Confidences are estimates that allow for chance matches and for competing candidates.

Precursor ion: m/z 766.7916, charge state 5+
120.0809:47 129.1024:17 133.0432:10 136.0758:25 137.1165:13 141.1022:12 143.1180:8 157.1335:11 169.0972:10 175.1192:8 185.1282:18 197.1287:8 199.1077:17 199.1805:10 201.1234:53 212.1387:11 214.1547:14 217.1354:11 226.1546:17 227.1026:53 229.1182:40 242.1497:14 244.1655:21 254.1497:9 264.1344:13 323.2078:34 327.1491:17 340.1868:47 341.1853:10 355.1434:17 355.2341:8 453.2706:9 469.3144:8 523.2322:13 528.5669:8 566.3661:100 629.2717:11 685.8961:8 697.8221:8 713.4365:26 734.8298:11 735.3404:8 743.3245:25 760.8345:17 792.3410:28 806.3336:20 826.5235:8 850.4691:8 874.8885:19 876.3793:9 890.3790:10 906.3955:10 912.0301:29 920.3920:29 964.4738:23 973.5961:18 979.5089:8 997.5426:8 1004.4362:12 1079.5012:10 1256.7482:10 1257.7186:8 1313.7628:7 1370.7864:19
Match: (ac)-VEPKSC(cam)DKTHTC(cam)PPC(cam)PAPELLGGPSVFLFPPKPK
Match confidence: probable, 85%
Mods: acetylation on the N-terminus, carbamidomethylation on C6, carbamidomethylation on C12 and carbamidomethylation on C15
Formula: C173H269N43O49S3
Calculated mass: 3828.9041 Da
Mass error: +4.6 ppm
Explained intensity: 46%
Backbone bonds with an ion: 11 of 33
Observed mass: 3828.922 Da
Assigned peaks:
120.0809  immonium F
129.1024  y1-H2O
133.0432  immonium C(cam)
226.1546  y2-H2O
244.1655  y2
323.2078  internal PPK
340.1868  a3
341.1853  internal GPSV
355.1434  internal C(cam)PP
355.2341  y3-NH3
453.2706  internal PELL
469.3144  y4
523.2322  internal PPC(cam)PA
566.3661  y5
685.8961  y13(2+)
713.4365  y6
826.5235  y7
912.0301  y17(2+)
920.3920  b15(2+)
973.5961  y8
1004.4362  b17(2+)
1256.7482  y11
1313.7628  y12
1370.7864  y13

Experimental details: The analysed material came from Homo sapiens. Sample details: material: breast tumour tissue (FFPE) spiked with super-SILAC mix. Proteolysis: trypsin. For these spectra the fragmentation method was HCD.